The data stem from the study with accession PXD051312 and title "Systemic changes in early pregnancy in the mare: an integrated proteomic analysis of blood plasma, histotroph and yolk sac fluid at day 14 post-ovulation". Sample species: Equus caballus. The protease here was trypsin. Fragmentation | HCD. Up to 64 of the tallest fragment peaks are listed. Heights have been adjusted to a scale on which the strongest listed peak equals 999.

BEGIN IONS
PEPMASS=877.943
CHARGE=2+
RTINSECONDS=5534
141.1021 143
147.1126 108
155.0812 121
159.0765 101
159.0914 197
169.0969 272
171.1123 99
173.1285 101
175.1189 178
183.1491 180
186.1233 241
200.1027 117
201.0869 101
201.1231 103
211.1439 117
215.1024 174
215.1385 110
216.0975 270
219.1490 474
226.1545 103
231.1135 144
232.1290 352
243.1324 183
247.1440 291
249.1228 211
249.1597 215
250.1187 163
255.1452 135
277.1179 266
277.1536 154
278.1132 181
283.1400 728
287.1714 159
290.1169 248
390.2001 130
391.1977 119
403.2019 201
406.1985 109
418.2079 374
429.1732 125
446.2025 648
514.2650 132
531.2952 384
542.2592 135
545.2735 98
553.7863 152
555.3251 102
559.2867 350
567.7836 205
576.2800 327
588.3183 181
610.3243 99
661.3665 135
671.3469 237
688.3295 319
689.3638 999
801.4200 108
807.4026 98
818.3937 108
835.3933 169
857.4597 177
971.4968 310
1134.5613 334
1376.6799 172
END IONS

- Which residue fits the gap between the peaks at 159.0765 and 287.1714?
  The interval measures 128.0949 and matches lysine (K), residue mass 128.0950.

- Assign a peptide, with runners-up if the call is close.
  #1 TGKTGMLPANYIEFVN	near certain, 99%

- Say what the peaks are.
  - b2, 159.0765
- y2-NH3, 215.1024
- y2, 232.1290
- internal PAN, 283.1400
- b3, 287.1714
- internal TGM, 290.1169
- internal IEF, 390.2001
- internal NYI, 391.1977
- internal TGML, 403.2019
- internal YIE, 406.1985
- internal PANY, 446.2025
- internal PANYI, 559.2867
- b11 2+, 567.7836
- b6, 576.2800
- a7, 661.3665
- internal PANYIE, 688.3295
- b7, 689.3638
- b9, 857.4597
- b10, 971.4968
- b11, 1134.5613
- b13, 1376.6799

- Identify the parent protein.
  Nebulette (NEBL, F7CK56), residues 998 to 1013.

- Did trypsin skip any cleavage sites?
  1, on the C-terminal side of K3.

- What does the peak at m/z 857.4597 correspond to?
  m/z 857.4597, ion b9, the first 9 residues (TGKTGMLPA), charge 1+.

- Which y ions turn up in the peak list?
  y2.